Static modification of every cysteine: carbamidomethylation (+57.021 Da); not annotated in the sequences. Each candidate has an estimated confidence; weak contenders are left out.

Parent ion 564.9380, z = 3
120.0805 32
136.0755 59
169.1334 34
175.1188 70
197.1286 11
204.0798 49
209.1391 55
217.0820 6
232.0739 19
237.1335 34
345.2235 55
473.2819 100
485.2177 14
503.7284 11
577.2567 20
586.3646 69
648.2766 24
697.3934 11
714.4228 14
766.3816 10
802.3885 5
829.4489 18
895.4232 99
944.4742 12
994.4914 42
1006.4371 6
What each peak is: 473.2819: y4, 175.1188: y1, 586.3646: y5, 136.0755: imm Y, 345.2235: y3, 204.0798: a2, 169.1334: internal PV-CO, 648.2766: b6, 232.0739: b2, 829.4489: y7, 485.2177: b5, 714.4228: y6, 944.4742: y8, 197.1286: internal PV, 697.3934: y6-NH3, 217.0820: internal TD
Hits:
1) CAPVGYTDDQLQAVR: 0.99
PTMs: only the fixed ones
Theoretical neutral mass: 1691.7937 Da
Mass error: -0.9 ppm
Explained intensity: 64%
Source protein: HIT domain-containing protein (PP_1207, Q88NK0)
Species: Pseudomonas putida
Residues whose order the peaks leave open: C1-A2, P3-G5, A13-V14

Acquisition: This one is from Pseudomonas putida KT2440. Experimental condition: strain: PaW85 (KT2440 isogenic); material: whole cells; genotype: wild type; medium: M9 glucose + casamino acids; time: mid-log phase. The digestion used trypsin. The peptides were measured on LTQ Orbitrap XL.